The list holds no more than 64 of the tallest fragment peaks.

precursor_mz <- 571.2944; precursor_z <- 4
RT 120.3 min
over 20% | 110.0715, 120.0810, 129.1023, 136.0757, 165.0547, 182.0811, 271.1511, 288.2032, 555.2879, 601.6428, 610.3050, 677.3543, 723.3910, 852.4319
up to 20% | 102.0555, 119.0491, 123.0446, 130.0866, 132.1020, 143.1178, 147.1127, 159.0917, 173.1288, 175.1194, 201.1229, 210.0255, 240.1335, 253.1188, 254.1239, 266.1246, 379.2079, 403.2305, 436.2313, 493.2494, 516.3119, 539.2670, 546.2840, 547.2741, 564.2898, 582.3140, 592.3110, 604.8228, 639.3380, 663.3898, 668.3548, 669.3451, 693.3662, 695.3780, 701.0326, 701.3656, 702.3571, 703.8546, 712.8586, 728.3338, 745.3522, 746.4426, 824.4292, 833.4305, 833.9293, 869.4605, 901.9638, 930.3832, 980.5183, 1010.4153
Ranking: {"NRPGNALEKEVESIGAHLNAY": "very strong, 99%"}
PTMs: none
Precursor mass error: +1.5 ppm
Share of listed intensity explained: 64%
Bonds covered: 15 of 20
Protein match: Cytochrome b-c1 complex subunit 1, mitochondrial (Uqcrc1, Q9CZ13)
Taxon: Mus musculus
Precursor neutral mass: 2281.148 Da
Peptide ends: one end was not made by the enzyme
Peak annotations: 182.0811 is y(1) | 253.1188 is y(2) | 271.1511 is b(2) | 539.2670 is b(5) | 610.3050 is b(6) | 723.3910 is b(7) | 852.4319 is b(8) | 980.5183 is b(9) | 555.2879 is b(10)++ | 604.8228 is b(11)++ | 669.3451 is b(12)++ | 712.8586 is b(13)++ | 833.4305 is b(16)++ | 901.9638 is b(17)++ | 601.6428 is b(17)+++ | 639.3380 is b(18)+++ | 677.3543 is b(19)+++ | 701.0326 is b(20)+++ | 728.3338 is y(7)-NH3 | 254.1239 is b(2)-NH3 | 546.2840 is b(10)-H2O++ | 703.8546 is b(13)-H2O++ | 824.4292 is b(16)-H2O++ | 582.3140 is a(6) | 173.1288 is SI-CO internal | 201.1229 is SI internal | 266.1246 is GAH internal | 379.2079 is IGAH internal | 436.2313 is AHLN internal | 102.0555 is immonium E | 110.0715 is immonium H | 136.0757 is immonium Y | 701.3656 is b(20)+++ isotope | 833.9293 is b(16)++ isotope

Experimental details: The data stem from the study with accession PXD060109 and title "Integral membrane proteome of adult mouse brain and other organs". The biological material was derived from Mus musculus. Sample details: genotype: wild type; material: skeletal muscle; extract: integral membrane fraction (carbonate-extracted); time: adult. Protein digestion was performed with trypsin.